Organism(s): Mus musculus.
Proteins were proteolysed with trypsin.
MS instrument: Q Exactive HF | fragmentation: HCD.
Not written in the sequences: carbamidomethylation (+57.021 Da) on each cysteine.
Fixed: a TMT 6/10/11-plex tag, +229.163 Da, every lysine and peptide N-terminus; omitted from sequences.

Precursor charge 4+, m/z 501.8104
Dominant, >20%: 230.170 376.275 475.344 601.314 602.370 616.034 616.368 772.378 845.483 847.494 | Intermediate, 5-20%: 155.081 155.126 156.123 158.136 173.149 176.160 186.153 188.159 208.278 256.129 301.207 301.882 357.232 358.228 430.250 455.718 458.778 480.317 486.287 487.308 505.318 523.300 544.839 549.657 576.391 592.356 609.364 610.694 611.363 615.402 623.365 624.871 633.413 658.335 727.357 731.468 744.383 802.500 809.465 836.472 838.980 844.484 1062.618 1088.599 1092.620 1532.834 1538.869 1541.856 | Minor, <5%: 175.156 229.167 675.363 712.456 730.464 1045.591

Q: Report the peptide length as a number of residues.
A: It contains 9 residues.

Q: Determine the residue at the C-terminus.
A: Lysine [K].

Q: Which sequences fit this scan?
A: AEKEEKPEK (confidence 0.99)

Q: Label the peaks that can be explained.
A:
mz,ion
230.17,intact tag
301.21,b1
376.28,y1
430.25,b2
458.78,b4 2+
480.32,y4 2+
487.31,y2-H2O
505.32,y2
523.30,b5 2+
544.84,y5 2+
602.37,y3
609.36,y6 2+
1045.59,b5

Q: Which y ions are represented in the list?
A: y1, y2, y3, y4, y5 and y6.

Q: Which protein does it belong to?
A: Triadin (Trdn, E9Q9K5), residues 149 to 157.

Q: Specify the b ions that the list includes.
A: b1, b2, b4 and b5.